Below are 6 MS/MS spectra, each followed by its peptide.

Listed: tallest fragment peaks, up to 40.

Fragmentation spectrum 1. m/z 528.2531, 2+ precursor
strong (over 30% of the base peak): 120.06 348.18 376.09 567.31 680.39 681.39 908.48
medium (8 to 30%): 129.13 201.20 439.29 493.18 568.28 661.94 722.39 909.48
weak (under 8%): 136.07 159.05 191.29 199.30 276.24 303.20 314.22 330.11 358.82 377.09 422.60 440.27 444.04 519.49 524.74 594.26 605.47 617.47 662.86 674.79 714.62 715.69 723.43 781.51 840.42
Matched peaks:
276.24,y(2)
439.29,y(3)
567.31,y(4)
680.39,y(5)
908.48,y(6)
376.09,b(2)
348.18,a(2)
136.07,imm Y
377.09,b(2) isotope
440.27,y(3) isotope
568.28,y(4) isotope
681.39,y(5) isotope
909.48,y(6) isotope
Likeliest peptide: FC[+125.0477]LQYTR
Assignment confidence: 90%
Other possibilities: nothing close

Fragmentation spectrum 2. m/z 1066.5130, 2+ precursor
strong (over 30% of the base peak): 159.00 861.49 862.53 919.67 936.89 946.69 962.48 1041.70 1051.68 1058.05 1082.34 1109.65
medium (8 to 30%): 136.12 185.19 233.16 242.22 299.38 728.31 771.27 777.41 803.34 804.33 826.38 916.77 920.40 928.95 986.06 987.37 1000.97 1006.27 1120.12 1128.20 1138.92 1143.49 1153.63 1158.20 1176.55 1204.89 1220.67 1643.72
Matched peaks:
861.49,y(8)
962.48,y(9)
1109.65,y(10)
804.33,y(14)++
242.22,b(2)
299.38,b(3)
1000.97,y(18)-H2O++
1006.27,b(9)-NH3
1153.63,b(10)-NH3
862.53,y(8) isotope
Likeliest peptide: LQGINC[+125.0477]GPDFTPSFANLGR
Assignment confidence: 90%
Other possibilities: nothing close

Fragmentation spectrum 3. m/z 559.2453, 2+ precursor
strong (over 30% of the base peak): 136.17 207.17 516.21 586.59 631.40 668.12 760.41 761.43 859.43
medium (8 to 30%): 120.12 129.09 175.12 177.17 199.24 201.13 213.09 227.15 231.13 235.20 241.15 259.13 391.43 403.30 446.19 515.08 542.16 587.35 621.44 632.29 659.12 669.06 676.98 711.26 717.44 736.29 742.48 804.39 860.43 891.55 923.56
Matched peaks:
175.12,y(1)
403.30,y(2)
516.21,y(3)
631.40,y(4)
760.41,y(5)
859.43,y(6)
259.13,b(2)
241.15,b(2)-H2O
231.13,a(2)
632.29,y(4) isotope
761.43,y(5) isotope
860.43,y(6) isotope
Likeliest peptide: EEVEDLC[+125.0477]R
Assignment confidence: 90%
Other possibilities: nothing close

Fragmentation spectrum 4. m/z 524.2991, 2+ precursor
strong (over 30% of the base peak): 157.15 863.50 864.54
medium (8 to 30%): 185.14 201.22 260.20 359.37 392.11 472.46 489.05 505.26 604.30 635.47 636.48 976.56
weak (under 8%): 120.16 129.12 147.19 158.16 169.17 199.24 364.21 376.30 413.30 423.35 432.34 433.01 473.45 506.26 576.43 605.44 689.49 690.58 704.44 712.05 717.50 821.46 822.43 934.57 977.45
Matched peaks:
147.19,y(1)
260.20,y(2)
359.37,y(3)
472.46,y(4)
635.47,y(5)
863.50,y(6)
432.34,y(6)++
976.56,y(7)
489.05,y(7)++
185.14,b(2)
413.30,b(3)
576.43,b(4)
689.49,b(5)
129.12,y(1)-H2O
157.15,a(2)
473.45,y(4) isotope
636.48,y(5) isotope
864.54,y(6) isotope
977.45,y(7) isotope
Likeliest peptide: ALC[+125.0477]YLVLK
Assignment confidence: 90%
Other possibilities: nothing close

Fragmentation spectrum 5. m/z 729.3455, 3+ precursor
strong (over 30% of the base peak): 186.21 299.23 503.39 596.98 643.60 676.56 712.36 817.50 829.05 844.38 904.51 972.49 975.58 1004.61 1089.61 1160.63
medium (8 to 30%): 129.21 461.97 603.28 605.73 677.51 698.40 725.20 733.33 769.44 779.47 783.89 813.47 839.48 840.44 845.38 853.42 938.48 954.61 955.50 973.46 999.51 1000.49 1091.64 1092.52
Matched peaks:
503.39,y(3)
844.38,y(5)
972.49,y(6)
698.40,b(6)
769.44,b(7)
999.51,b(9)
955.50,y(6)-NH3
129.21,y(1)-H2O or y(2)-H2O++
845.38,y(5) isotope
973.46,y(6) isotope
1000.49,b(9) isotope
Likeliest peptide: NKDVLQAETSQQLC[+125.0477]C[+125.0477]QK
Assignment confidence: 90%
Other possibilities: nothing close

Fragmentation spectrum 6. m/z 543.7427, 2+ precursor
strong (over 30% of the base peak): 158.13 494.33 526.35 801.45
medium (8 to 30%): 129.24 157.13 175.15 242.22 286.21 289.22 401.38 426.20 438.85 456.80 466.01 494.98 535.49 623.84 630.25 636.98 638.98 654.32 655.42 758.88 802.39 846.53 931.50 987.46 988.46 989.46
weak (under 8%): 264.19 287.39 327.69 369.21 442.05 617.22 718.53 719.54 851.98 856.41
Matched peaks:
175.15,y(1)
289.22,y(2)
426.20,y(3)
654.32,y(4)
327.69,y(4)++
801.45,y(5)
401.38,y(5)++
466.01,y(6)++
987.46,y(7)
494.33,y(7)++
157.13,b(2)
286.21,b(3)
158.13,y(1)-NH3
129.24,a(2)
456.80,b(7)++ or y(6)-H2O++
655.42,y(4) isotope
802.39,y(5) isotope
Likeliest peptide: VGEFC[+125.0477]HNR
Assignment confidence: 90%
Other possibilities: nothing close

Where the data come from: The specimen is from Homo sapiens. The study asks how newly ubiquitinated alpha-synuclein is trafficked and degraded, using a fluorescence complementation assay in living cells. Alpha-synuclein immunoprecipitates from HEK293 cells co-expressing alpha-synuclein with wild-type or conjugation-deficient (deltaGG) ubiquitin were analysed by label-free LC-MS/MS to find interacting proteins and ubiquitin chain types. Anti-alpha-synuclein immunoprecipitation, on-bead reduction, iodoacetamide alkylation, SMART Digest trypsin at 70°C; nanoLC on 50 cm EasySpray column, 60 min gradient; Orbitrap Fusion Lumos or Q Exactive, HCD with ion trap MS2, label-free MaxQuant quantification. Protein cleavage by trypsin. Fragment tolerance: 0.5 m/z.